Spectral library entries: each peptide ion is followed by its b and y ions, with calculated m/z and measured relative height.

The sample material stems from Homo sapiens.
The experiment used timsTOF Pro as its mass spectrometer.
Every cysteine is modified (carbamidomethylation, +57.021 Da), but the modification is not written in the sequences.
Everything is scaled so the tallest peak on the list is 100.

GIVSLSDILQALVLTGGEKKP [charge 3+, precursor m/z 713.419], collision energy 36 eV
677.409, 100 [y13++]; 556.837, 81 [y11++]; 834.980, 68 [y16++]; 829.478, 64 [y8]; 372.261, 59 [y3]; 984.572, 59 [y19++]; 716.394, 53 [y7]; 1112.667, 50 [y11]
1240.726, 44 [y12]; 935.038, 42 [y18++]; 615.346, 34 [y6]; 928.546, 34 [y9]; 1041.630, 32 [y10]; 1097.620, 7 [b11]

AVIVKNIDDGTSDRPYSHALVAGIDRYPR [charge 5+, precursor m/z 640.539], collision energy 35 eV
857.955, 100 [y15++]; 474.257, 92 [y8++]; 615.851, 67 [y11++]; 947.506, 56 [y8]; 684.381, 56 [y12++]; 738.487, 52 [b7]; 1046.574, 44 [y9]; 580.333, 25 [y10++]
742.889, 22 [b14++]; 791.415, 8 [b15++]

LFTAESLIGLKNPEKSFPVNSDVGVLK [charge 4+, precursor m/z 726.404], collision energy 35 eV
808.438, 100 [y15++]; 515.355, 96 [y5]; 1171.160, 89 [y22++]; 929.507, 76 [y17++]; 630.382, 75 [y6]; 1027.578, 71 [y10]; 362.207, 69 [b3]; 831.457, 69 [y8]
260.197, 66 [y2]; 1174.647, 66 [y11]; 865.460, 63 [y16++]; 514.293, 53 [y10++]; 416.287, 38 [y4]; 1014.560, 32 [y19++]; 1389.774, 23 [y13]; 930.525, 22 [y9]